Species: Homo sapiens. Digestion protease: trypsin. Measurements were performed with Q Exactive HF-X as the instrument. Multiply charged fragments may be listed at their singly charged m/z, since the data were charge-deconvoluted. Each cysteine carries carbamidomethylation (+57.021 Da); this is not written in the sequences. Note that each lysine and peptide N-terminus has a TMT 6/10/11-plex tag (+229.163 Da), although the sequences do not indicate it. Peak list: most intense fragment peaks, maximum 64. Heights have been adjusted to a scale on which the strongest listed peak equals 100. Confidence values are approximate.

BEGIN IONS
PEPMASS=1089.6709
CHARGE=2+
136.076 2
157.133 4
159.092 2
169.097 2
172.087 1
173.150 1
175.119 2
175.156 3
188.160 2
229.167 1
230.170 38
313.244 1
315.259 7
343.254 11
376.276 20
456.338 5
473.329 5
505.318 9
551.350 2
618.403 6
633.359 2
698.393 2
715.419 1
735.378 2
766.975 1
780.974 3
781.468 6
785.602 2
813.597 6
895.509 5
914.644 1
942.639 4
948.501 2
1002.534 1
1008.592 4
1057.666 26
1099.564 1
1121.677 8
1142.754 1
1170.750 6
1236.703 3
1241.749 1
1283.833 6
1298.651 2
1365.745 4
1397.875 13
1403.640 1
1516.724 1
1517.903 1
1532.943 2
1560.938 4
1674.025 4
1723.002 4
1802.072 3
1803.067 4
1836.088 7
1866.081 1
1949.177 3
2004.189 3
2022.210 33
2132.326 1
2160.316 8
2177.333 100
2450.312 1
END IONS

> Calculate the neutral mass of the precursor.
2177.327 Da. Working: subtract the proton mass 1.00728 from the m/z, then multiply by 2.

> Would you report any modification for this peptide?
No, nothing to report.

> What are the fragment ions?
230.170  intact tag
1057.666  b5
376.276  y1
1397.875  b8
343.254  b1
505.318  y2
1121.677  y7
1836.088  y11
315.259  a1
1283.833  b7
618.403  y3
1170.750  b6
813.597  b3
781.468  y4
456.338  b2
895.509  y5
1674.025  b10
1008.592  y6
1723.002  y10
1803.067  b11
942.639  b4
1560.938  b9
1365.745  y9
1236.703  y8
780.974  b9^2
1532.943  a9
785.602  a3
136.076  Imm-Y
715.419  int. LKED
1142.754  a6
914.644  a4

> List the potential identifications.
ILKEDILNYLEK - 99%